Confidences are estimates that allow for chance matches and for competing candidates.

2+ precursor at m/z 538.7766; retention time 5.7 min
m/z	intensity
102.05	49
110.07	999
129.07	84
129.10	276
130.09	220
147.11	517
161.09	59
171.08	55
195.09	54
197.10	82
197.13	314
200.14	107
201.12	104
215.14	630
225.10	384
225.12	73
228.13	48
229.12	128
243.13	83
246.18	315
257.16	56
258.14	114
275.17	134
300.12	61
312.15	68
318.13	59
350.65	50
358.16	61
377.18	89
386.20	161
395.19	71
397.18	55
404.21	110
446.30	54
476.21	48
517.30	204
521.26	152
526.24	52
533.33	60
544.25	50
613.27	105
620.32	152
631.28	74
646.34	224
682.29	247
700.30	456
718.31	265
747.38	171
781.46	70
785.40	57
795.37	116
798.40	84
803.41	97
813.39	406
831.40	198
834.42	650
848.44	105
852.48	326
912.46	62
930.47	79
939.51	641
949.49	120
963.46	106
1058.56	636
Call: LDEVVTSEGK [highly likely]
PTMs: none
Molecular formula: C45H77N11O19
Calculated mass: 1075.5397 Da
Precursor mass error: -1.0 ppm
Intensity explained: 16%
Bond coverage: 6 of 9
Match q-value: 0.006
Ion assignments: {"y1": 147.11, "y5": 521.26, "y6": 620.32, "y8": 848.44, "y9": 963.46, "b2": 229.12, "b3": 358.16, "y1-H2O": 129.10, "y1-NH3": 130.09, "a2": 201.12, "imm E": 102.05}

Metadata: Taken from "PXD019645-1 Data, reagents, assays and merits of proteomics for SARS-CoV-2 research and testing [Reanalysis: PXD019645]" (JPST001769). The proteins underwent trypsin digestion. The instrument was Orbitrap Fusion Lumos.